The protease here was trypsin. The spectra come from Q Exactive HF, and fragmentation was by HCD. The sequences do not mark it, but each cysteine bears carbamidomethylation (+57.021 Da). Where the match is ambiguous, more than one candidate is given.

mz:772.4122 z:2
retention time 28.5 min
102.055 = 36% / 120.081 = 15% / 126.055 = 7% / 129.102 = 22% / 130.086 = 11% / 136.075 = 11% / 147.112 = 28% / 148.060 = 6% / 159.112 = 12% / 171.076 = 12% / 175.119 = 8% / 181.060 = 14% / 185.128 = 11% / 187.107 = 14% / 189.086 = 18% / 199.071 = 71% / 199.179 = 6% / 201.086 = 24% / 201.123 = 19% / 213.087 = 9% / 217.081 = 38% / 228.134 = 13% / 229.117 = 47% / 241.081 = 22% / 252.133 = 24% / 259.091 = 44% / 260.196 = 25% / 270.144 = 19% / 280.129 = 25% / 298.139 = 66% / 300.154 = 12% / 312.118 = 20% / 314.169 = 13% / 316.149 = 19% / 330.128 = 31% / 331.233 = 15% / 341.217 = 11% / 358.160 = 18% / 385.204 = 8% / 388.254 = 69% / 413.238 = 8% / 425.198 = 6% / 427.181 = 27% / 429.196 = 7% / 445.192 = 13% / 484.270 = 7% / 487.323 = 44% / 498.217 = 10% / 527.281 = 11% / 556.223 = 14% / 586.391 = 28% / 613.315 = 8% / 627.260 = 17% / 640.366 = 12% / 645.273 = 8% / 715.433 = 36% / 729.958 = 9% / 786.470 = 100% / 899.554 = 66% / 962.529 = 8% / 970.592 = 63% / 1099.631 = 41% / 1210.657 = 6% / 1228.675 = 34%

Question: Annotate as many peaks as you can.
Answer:
| m/z | ion |
|---|---|
| 147.112 | y1 +K |
| 260.196 | y2 +L |
| 331.233 | y3 +A |
| 388.254 | y4 +G |
| 487.323 | y5 +V |
| 586.391 | y6 +V |
| 715.433 | y7 +E |
| 786.470 | y8 +A |
| 899.554 | y9 +L |
| 970.592 | y10 +A |
| 1099.631 | y11 +E |
| 1228.675 | y12 +E |
| 217.081 | b2 +ES |
| 316.149 | b3 +V |
| 445.192 | b4 +E |
| 645.273 | b6 +EA |
| 129.102 | y1-H2O |
| 130.086 | y1-NH3 |
| 1210.657 | y12-H2O |
| 199.071 | b2-H2O |
| 298.139 | b3-H2O |
| 427.181 | b4-H2O |
| 556.223 | b5-H2O |
| 627.260 | b6-H2O |
| 102.055 | a1 |
| 189.086 | a2 |
| 159.112 | int SV-CO |
| 185.128 | int AL |
| 187.107 | int SV |
| 201.086 | int EA |
| 201.123 | int VE-CO |
| 228.134 | int VGA |
| 229.117 | int VE |
| 241.081 | int EE-H2O |
| 259.091 | int EE |
| 300.154 | int AEV |
| 312.118 | int EEA-H2O |
| 314.169 | int EAL |
| 330.128 | int EEA |
| 341.217 | int VGAL |
| 358.160 | int VEE |
| 385.204 | int EALA |
| 413.238 | int LAEV |
| 429.196 | int VEEA |

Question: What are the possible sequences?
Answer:
- ESVEEALAEVVGALK, very high, 99%

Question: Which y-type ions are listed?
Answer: y1, y2, y3, y4, y5, y6, y7, y8, y9, y10, y11 and y12.